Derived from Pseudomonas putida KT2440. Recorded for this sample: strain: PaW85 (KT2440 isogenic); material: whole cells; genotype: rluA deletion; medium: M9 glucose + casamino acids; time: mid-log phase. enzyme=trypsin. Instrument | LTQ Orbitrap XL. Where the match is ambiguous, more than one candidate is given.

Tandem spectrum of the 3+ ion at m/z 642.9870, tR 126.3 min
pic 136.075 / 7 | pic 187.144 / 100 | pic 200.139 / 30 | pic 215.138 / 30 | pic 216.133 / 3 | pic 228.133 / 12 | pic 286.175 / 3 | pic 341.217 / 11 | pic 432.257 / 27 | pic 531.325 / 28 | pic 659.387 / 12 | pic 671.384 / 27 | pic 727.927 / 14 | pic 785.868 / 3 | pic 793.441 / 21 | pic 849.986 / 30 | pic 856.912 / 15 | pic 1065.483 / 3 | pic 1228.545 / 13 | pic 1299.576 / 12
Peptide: TLAASALAYC[Carbamidomethyl]EGKESLDK 90%
Elemental formula: C82H135N21O30S | Precursor error: -0.7 ppm | Matched intensity: 47% | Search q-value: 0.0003 | Neutral mass: 1925.939 Da
Assignments:
  136.075 imm Y
  187.144 a2+
  215.138 b2+
  286.175 b3+
  785.868 y14++
  856.912 y16++
  1065.483 y9+
  1228.545 y10+
  1299.576 y11+